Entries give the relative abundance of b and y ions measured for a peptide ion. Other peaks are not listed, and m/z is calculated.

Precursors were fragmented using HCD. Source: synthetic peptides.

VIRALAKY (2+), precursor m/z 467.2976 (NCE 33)
182.081 30 y1
213.160 1 b2
310.176 11 y2
369.261 6 b3
376.761 3 b7++
381.213 2 y3
440.298 8 b4
553.382 30 b5
624.419 100 b6
721.436 6 y6
752.514 34 b7
834.520 3 y7

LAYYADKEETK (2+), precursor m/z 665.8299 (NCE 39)
147.113 32 y1
185.128 85 b2
248.160 47 y2
348.192 21 b3
377.203 19 y3
410.706 6 y7++
492.238 22 y8++
506.246 40 y4
573.769 19 y9++
609.288 5 y10++
634.341 53 y5
749.368 39 y6
820.405 100 y7
983.468 63 y8
1146.531 24 y9

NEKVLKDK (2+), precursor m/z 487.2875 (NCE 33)
147.113 100 y1
244.093 28 b2
262.140 55 y2
365.745 19 y6++
372.188 12 b3
390.235 44 y3
430.266 22 y7++
471.256 44 b4
503.319 57 y4
602.387 82 y5
730.482 89 y6
827.462 12 b7
859.525 19 y7

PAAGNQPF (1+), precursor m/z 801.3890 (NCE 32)
166.086 14 y1
169.097 15 b2
240.134 33 b3
263.139 71 y2
297.156 28 b4
411.199 60 b5
539.257 100 b6

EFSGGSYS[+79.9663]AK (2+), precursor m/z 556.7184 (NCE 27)
147.113 15 y1
218.150 8 y2
277.118 28 b2
385.148 30 y3
418.663 19 y8++
548.212 10 y4
635.244 26 y5
692.265 42 y6
749.287 64 y7
836.319 100 y8

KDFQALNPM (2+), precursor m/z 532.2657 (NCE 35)
150.058 3 y1
244.129 2 b2
247.111 100 y2
361.154 5 y3
519.256 3 b4
590.293 10 b5
703.377 11 b6
817.420 15 b7

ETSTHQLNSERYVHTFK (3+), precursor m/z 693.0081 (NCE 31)
147.113 100 y1
231.098 24 b2
294.181 81 y2
395.229 65 y3
532.288 25 y4
640.823 28 y10++
697.365 44 y11++
723.834 26 b12++
761.394 78 y12++
773.368 36 b13++
794.420 8 y6
797.379 9 b7
829.924 74 y13++
841.898 40 b14++
880.447 31 y14++
892.422 20 b15++
923.963 45 y15++
965.956 11 b16++
1393.722 16 y11

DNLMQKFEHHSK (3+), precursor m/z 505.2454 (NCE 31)
147.113 8 y1
230.077 100 b2
234.145 25 y2
254.635 4 y4++
319.156 1 y5++
343.161 16 b3
371.204 23 y3
392.690 6 y6++
439.215 2 b7++
456.738 16 y7++
474.202 3 b4
508.263 21 y4
520.767 18 y8++
586.287 94 y9++
602.260 2 b5
637.305 14 y5
640.796 2 b10++
642.830 63 y10++
684.312 6 b11++
699.851 6 y11++
784.374 28 y6
877.424 3 b7
912.469 19 y7
1006.466 2 b8
1040.527 5 y8
1143.525 1 b9

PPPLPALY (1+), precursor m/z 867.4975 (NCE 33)
182.081 2 y1
195.113 14 b2
292.166 2 b3
295.165 9 y2
405.250 59 b4
463.255 40 y4
576.339 2 y5
673.392 12 y6
686.424 9 b7
770.445 100 y7

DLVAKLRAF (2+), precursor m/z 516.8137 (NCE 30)
166.086 1 y1
229.118 76 b2
237.123 1 y2
317.705 7 y5++
328.187 29 b3
353.224 18 y6++
393.224 8 y3
398.756 9 b7++
402.758 69 y7++
434.274 7 b8++
459.300 22 y8++
506.309 33 y4
634.404 37 y5
640.403 2 b6
705.441 100 y6
804.509 36 y7

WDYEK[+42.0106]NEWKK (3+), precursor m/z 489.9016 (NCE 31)
147.113 49 y1
231.147 2 y3++
275.208 34 y2
302.114 15 b2
352.690 8 y5++
437.743 23 y6++
461.287 38 y3
502.264 35 y7++
583.796 72 y8++
590.330 25 y4
594.219 23 b4
641.309 100 y9++
661.296 8 b9++
704.373 62 y5
874.478 53 y6
1003.521 46 y7

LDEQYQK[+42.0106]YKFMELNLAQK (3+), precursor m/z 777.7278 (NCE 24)
147.113 3 y1
229.118 11 b2
275.171 1 y2
346.208 2 y3
358.161 4 b3
473.755 2 y8++
486.219 4 b4
573.336 2 y5
611.337 7 y10++
649.283 4 b5
686.420 4 y6
692.868 6 y11++
777.921 100 y12++
815.462 7 y7
841.950 18 y13++
923.482 33 y14++
946.503 7 y8
947.447 2 b7
987.511 16 y15++
1052.033 24 y16++
1093.571 9 y9
1109.546 22 y17++
1110.510 4 b8

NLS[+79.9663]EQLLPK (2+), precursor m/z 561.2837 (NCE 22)
147.113 6 y1
228.134 40 b2
244.166 100 y2
357.250 25 y3
395.133 5 b3
470.334 6 y4
504.262 22 y8++
524.175 1 b4
598.392 9 y5
652.234 8 b5
727.435 12 y6
765.318 16 b6
878.402 22 b7
894.433 89 y7
1007.517 1 y8

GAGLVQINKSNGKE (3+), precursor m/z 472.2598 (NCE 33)
129.066 72 b2
148.060 100 y1
186.087 33 b3
276.155 13 y2
299.171 16 b4
331.677 3 y6++
333.177 13 y3
388.698 10 y7++
398.240 16 b5
445.241 19 y8++
447.220 12 y4
509.270 45 y9++
526.298 6 b6
534.252 27 y5
558.804 76 y10++
615.346 13 y11++
643.857 52 y12++
662.347 19 y6
776.390 46 y7
889.474 54 y8
1017.532 21 y9
1116.601 7 y10